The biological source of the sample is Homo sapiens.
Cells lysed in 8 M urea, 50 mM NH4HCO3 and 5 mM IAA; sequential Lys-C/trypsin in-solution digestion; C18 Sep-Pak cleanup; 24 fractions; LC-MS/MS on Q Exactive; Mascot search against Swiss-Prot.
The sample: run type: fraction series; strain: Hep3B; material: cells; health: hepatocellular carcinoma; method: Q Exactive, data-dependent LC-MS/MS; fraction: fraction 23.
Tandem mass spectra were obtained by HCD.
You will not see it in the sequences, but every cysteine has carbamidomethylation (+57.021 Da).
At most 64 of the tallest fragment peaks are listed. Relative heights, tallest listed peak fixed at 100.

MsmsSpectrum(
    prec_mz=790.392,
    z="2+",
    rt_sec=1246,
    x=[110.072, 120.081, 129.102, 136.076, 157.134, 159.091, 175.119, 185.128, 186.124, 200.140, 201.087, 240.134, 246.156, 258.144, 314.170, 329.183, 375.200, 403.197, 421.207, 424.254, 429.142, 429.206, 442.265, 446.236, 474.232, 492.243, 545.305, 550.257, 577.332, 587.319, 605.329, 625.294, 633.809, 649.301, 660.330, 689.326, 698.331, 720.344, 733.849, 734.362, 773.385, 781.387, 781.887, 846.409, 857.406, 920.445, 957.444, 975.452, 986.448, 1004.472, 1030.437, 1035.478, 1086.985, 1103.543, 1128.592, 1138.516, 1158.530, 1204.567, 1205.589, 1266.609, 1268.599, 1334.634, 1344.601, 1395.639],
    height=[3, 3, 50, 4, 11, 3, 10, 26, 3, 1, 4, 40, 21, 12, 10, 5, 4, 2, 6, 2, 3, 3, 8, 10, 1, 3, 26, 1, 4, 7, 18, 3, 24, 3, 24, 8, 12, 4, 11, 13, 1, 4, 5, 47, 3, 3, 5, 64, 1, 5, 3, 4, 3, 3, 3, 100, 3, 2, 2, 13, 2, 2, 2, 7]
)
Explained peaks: 175.12 y1; 246.16 y2; 375.20 y3; 446.24 y4; 545.31 y5; 660.33 y6; 846.41 y7; 975.45 y8; 1138.52 y9; 1266.61 y10; 633.81 y10²⁺; 698.33 y11²⁺; 733.85 y12²⁺; 185.13 b2; 314.17 b3; 442.27 b4; 605.33 b5; 920.45 b7; 1035.48 b8; 1205.59 b10; 1334.63 b11; 429.21 y4-NH3; 957.44 y8-H2O; 625.29 y10-NH3²⁺; 689.33 y11-H2O²⁺; 424.25 b4-H2O; 587.32 b5-H2O; 157.13 a2; 577.33 a5; 781.39 parent-H2O²⁺; 201.09 internal AE; 240.13 internal EK-H2O; 258.14 internal EK; 329.18 internal AEK; 403.20 internal EKY-H2O; 421.21 internal EKY; 492.24 internal AEKY; 136.08 Imm-Y; 159.09 Imm-W; 781.89 parent-H2O²⁺ isotope
Best hit: LAEKYEWDVAEAR (prob. 0.99)
Modifications: none | Elemental formula: C71H106N18O23 | Calculated monoisotopic mass: 1578.7678 Da | Intensity explained: 82% | Measured neutral mass: 1578.769 Da
Looks chimeric with: AKLDNLDEEWATEHACQVSR (3+), giving 200.14 b2; 720.34 y6; 857.41 y7; 986.45 y8; 1158.53 y10